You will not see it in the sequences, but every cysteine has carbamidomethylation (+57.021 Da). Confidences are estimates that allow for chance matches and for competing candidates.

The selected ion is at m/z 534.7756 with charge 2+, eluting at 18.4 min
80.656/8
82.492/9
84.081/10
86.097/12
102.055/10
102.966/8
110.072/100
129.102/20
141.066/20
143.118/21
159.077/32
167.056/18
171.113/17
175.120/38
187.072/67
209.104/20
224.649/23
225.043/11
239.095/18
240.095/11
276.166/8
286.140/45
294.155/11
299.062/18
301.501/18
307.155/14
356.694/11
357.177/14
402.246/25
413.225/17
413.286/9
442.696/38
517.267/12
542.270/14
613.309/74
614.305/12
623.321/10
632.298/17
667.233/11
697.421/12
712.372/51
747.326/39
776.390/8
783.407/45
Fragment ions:
m/z 102.055: imm(E)
m/z 110.072: imm(H)
m/z 143.118: internal-VA-CO
m/z 159.077: a(2)
m/z 171.113: internal-VA
m/z 175.120: y(1)
m/z 187.072: b(2)
m/z 276.166: y(2)
m/z 286.140: b(3)
m/z 307.155: y(5)^2+
m/z 356.694: y(6)^2+
m/z 357.177: b(4)
m/z 413.225: y(3)
m/z 542.270: y(4)
m/z 613.309: y(5)
m/z 712.372: y(6)
m/z 783.407: y(7)
Leading candidate: GEVAVAEHTR
Est. probability: 99%
Modifications: none
Elemental formula: C44H73N15O16
Calculated mass: 1067.5360 Da
Mass error: +0.6 ppm
Share of listed intensity explained: 57%
Bond coverage: 8 of 9
Order not fixed by the main ion series: G1-E2

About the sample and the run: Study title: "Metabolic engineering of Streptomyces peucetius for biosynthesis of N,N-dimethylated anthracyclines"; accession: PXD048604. Organism(s): Streptomyces peucetius subsp. caesius. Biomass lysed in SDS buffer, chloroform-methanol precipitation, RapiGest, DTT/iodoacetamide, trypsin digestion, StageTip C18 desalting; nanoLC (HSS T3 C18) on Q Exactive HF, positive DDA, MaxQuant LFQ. Digest: trypsin. Precursors were fragmented using HCD; instrument: Q Exactive HF.